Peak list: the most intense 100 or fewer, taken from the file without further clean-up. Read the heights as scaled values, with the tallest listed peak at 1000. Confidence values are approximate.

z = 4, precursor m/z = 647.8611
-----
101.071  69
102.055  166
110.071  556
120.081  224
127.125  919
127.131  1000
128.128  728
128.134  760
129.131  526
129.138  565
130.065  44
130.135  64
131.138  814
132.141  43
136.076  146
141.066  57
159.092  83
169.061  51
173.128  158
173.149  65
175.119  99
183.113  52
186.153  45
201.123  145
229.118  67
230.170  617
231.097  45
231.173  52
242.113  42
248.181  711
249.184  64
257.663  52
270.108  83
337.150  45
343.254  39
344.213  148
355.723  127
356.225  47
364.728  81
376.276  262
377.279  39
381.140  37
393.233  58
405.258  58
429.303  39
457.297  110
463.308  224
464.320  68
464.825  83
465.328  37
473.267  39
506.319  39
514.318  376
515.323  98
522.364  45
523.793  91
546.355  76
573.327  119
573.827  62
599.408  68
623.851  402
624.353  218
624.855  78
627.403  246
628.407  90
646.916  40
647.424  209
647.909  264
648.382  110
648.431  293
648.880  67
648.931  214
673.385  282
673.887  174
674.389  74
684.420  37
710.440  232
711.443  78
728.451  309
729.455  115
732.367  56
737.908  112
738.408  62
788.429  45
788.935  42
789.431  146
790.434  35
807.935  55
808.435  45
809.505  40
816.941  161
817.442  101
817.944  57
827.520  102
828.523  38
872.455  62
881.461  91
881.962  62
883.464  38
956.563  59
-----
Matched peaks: 102.055 is imm E, 127.125 is reporter, 127.131 is reporter, 128.128 is reporter, 128.134 is reporter, 129.131 is reporter, 129.138 is reporter, 130.135 is reporter, 131.138 is reporter, 132.141 is reporter 13C, 173.128 is int(TV-CO), 183.113 is int(TV-H2O), 201.123 is int(TV), 229.118 is int(VE), 230.170 is whole tag, 231.097 is int(TE), 231.173 is whole tag 13C, 344.213 is b1, 376.276 is y1, 377.279 is y1 13C, 429.303 is a2, 457.297 is b2, 463.308 is y2, 473.267 is y6(2+), 514.318 is b3, 515.323 is b3 13C, 523.793 is y7(2+), 573.327 is y8(2+), 573.827 is y8(2+) 13C, 599.408 is a4, 623.851 is y9(2+), 624.353 is y9(2+) 13C, 624.855 is y9(2+) 13C2, 627.403 is b4, 628.407 is b4 13C, 673.385 is y10(2+), 673.887 is y10(2+) 13C, 674.389 is y10(2+) 13C2, 710.440 is b5-H2O, 711.443 is b5-H2O 13C, 728.451 is b5, 729.455 is b5 13C, 737.908 is y11(2+), 738.408 is y11(2+) 13C, 788.429 is y12(2+), 788.935 is y12(2+) 13C, 789.431 is y5, 790.434 is y5 13C, 807.935 is y13-H2O(2+), 808.435 is y13-H2O(2+) 13C, 809.505 is b6-H2O, 816.941 is y13(2+), 817.442 is y13(2+) 13C, 817.944 is y13(2+) 13C2, 827.520 is b6, 828.523 is b6 13C, 872.455 is y14-H2O(2+), 881.461 is y14(2+), 881.962 is y14(2+) 13C, 956.563 is b7
Top hit: [TMT6plex]-NIGITVEGTEVTVTRPNDSK[TMT6plex] [0.99]
Modifications: a TMT 6/10/11-plex tag on the N-terminus and a TMT 6/10/11-plex tag on K20
Molecular formula: C105[13C]8H192N28[15N]2O38
Calculated monoisotopic mass: 2587.4223 Da
Intensity explained: 72%
Bonds covered: 17 of 19

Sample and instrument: For digestion, trypsin was used. MS2 spectra: HCD, acquired on Q Exactive.